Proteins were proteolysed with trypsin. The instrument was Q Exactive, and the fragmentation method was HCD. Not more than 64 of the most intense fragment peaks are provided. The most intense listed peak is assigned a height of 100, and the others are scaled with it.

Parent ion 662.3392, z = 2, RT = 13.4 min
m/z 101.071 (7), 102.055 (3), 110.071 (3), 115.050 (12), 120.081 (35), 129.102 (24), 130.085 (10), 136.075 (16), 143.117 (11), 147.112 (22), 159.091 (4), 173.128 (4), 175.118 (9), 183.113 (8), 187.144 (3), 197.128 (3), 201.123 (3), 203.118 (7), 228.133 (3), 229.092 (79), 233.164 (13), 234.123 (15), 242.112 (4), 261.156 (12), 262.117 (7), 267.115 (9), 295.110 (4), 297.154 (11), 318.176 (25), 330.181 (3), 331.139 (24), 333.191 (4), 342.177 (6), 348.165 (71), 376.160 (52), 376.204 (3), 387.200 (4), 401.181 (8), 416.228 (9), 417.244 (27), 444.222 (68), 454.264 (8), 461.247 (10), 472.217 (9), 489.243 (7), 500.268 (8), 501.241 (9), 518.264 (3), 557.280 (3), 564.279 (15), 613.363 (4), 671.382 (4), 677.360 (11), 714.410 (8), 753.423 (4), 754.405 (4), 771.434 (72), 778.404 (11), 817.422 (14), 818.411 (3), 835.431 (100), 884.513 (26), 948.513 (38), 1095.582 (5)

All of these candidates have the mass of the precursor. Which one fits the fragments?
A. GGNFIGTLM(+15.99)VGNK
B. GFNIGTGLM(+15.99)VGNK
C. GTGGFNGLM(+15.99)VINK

A, that is, GGNFIGTLM(+15.99)VGNK. The b and y ions that match come to 14 for A, 8 for B and 2 for C.

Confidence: 0.99
What each peak is: 115.050 (b2) | 120.081 (Imm-F) | 129.102 (y1-H2O) | 130.085 (y1-NH3) | 147.112 (y1) | 229.092 (b3) | 234.123 (internal-NF-CO) | 261.156 (y2) | 262.117 (internal-NF) | 318.176 (y3) | 348.165 (a4) | 376.160 (b4) | 417.244 (y4) | 461.247 (a5) | 472.217 (b5-NH3) | 489.243 (b5) | 564.279 (y5) | 613.363 (y6-CH4SO) | 677.360 (y6) | 714.410 (y7-CH4SO) | 771.434 (y8-CH4SO) | 778.404 (y7) | 817.422 (y8-H2O) | 818.411 (y8-NH3) | 835.431 (y8) | 884.513 (y9-CH4SO) | 948.513 (y9) | 1095.582 (y10)